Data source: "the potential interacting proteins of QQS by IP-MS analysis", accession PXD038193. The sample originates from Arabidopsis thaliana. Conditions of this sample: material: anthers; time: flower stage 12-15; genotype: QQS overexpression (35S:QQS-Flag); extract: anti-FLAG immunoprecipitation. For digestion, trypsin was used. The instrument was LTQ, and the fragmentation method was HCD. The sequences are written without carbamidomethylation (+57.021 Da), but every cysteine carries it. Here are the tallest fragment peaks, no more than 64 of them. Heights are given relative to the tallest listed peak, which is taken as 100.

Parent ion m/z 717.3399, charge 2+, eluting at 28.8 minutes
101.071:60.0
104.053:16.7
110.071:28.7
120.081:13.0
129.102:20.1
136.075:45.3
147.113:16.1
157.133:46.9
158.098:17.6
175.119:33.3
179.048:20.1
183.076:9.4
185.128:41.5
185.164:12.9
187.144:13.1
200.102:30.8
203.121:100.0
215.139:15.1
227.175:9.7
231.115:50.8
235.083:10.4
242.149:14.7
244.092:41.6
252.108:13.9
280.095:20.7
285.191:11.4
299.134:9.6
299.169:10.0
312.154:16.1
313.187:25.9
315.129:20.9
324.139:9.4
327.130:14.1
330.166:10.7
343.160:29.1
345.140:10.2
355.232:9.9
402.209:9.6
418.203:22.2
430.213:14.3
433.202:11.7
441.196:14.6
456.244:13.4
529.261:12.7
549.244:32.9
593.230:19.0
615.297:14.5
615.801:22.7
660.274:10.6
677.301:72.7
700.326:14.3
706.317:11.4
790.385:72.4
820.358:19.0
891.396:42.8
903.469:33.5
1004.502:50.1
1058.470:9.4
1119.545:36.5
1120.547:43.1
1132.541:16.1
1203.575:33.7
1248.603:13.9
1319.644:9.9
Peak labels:
147.113: y1
433.202: y4
593.230: y5
706.317: y6
820.358: y7
891.396: y8
1132.541: y11
1203.575: y12
231.115: b2
430.213: b5
129.102: y1-H2O
529.261: y10-H2O++
203.121: a2
200.102: internal AGA
242.149: internal GAI
299.169: internal IAN
104.053: Imm-M
Plausible peptides:
1. MVAGAIANLCGNDK (prob. 90%)
Modified residues: only the fixed ones; Formula: C58H100N18O20S2; Precursor mass error: -10.5 ppm; Explained intensity: 28%; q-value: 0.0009; Precursor neutral mass: 1432.665 Da; Order not fixed by the main ion series: M1-V2, G4-A5, G11-D13
Likely also present: IAQDTLIQMNER, 2+, precursor 716.37. Ions: y1 175.119, b2 185.128, b3 313.187, y3 418.203, y4 549.244, y5 677.301, y6 790.385, y7 903.469, y9 1119.545